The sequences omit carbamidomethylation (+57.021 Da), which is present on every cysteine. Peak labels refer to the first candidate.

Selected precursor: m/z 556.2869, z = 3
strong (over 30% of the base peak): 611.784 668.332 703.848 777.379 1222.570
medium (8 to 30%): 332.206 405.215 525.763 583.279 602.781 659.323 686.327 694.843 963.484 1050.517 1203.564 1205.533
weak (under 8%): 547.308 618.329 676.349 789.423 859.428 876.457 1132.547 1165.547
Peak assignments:
- 405.215: y4
- 676.349: y6
- 789.423: y7
- 876.457: y8
- 963.484: y9
- 1050.517: y10
- 525.763: y10 2+
- 1165.547: y11
- 583.279: y11 2+
- 1222.570: y12
- 611.784: y12 2+
- 668.332: y13 2+
- 703.848: y14 2+
- 777.379: y15 2+
- 659.323: y6-NH3
- 859.428: y8-NH3
- 1205.533: y12-NH3
- 602.781: y12-H2O 2+
- 694.843: y14-H2O 2+
Assignment: IFALGDSSSLRDSNGK
Est. probability: 99%
Molecular formula: C70H115N21O26; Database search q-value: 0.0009; Precursor neutral mass: 1665.839 Da

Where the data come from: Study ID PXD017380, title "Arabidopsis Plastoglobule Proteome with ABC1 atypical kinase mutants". Source organism: Arabidopsis thaliana. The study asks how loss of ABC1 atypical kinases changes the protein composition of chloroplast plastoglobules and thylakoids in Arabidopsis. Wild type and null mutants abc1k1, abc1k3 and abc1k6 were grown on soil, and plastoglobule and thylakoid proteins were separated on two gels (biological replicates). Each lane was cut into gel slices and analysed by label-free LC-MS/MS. Recorded for this sample: strain: Col-0; time: 2.5 weeks growth; medium: soil, 16 hour photoperiod. The protease used was trypsin. Spectra were acquired on Q Exactive.